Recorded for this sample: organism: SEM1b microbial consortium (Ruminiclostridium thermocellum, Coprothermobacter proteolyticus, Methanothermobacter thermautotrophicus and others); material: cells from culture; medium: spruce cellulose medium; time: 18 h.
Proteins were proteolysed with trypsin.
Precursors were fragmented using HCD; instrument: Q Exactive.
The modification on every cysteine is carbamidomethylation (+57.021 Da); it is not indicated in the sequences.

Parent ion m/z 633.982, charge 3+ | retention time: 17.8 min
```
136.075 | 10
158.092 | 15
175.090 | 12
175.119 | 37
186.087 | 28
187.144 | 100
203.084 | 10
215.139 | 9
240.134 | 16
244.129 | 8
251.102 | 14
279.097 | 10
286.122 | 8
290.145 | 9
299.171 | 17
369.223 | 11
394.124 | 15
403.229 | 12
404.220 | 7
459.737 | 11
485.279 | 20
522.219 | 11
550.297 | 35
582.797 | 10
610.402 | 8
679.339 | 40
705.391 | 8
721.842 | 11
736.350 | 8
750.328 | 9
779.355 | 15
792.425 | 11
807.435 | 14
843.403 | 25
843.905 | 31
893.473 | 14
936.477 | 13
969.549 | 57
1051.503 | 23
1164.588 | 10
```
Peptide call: TIKDYDIDEKEFLDR
Chance of being right: 0.99
Chemical formula: C84H130N20O30
Monoisotopic mass: 1898.9262 Da
Intensity explained: 69%
Bond coverage: 12 of 14
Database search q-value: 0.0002
Protein: Aldehyde-alcohol dehydrogenase (Cthe_0423, A3DCI2)
Species: Acetivibrio thermocellus
Measured neutral mass: 1898.924 Da
Peak labels: 136.075 (imm Y), 158.092 (y1-NH3), 175.119 (y1), 187.144 (a2), 215.139 (b2), 244.129 (KD internal), 251.102 (DY-CO internal), 279.097 (DY internal), 290.145 (y2), 394.124 (DYD internal), 403.229 (y3), 404.220 (y6 2+), 459.737 (y7-H2O 2+), 522.219 (KDYD internal), 550.297 (y4), 582.797 (y9 2+), 679.339 (y5), 721.842 (y11 2+), 736.350 (b6), 779.355 (y12 2+), 807.435 (y6), 843.403 (y13 2+), 843.905 (y13 2+ iso1), 936.477 (y7), 1051.503 (y8), 1164.588 (y9)
Looks chimeric with: NAIPFDKLPPR/2 at m/z 634.36, with 186.087 (b2), 299.171 (b3), 369.223 (y3), 610.402 (y5), 969.549 (y8)